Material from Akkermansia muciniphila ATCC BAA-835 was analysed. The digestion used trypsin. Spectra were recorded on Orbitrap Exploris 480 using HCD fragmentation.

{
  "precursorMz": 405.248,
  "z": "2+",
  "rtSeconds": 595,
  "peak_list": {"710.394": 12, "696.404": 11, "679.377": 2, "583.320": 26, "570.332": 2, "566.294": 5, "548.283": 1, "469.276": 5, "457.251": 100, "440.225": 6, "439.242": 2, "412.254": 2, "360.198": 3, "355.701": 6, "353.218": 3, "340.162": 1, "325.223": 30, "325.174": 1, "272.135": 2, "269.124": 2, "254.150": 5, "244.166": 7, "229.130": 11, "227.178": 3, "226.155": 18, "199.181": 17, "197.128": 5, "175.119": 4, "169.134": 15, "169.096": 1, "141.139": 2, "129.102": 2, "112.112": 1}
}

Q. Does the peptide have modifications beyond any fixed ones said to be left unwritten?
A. No reportable modification.

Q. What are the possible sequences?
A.
1. IINGPAPK (confidence 0.99)

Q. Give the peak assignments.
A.
- 129.102: y1-18
- 199.181: a2
- 226.155: y2-18
- 227.178: b2
- 244.166: y2
- 269.124: int(NGP)
- 340.162: int(NGPA)
- 412.254: y4
- 469.276: y5
- 566.294: y6-17
- 583.320: y6
- 679.377: y7-17
- 696.404: y7

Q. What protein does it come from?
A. Sulfate transporter (Amuc_0840, B2UQD8), residues 550 to 557.

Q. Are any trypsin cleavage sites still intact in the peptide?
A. Zero missed sites.

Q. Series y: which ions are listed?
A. y2, y4, y5, y6 and y7.

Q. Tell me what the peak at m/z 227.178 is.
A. The peak at m/z 227.178 belongs to b2, i.e. the first 2 residues (II), charge 1+.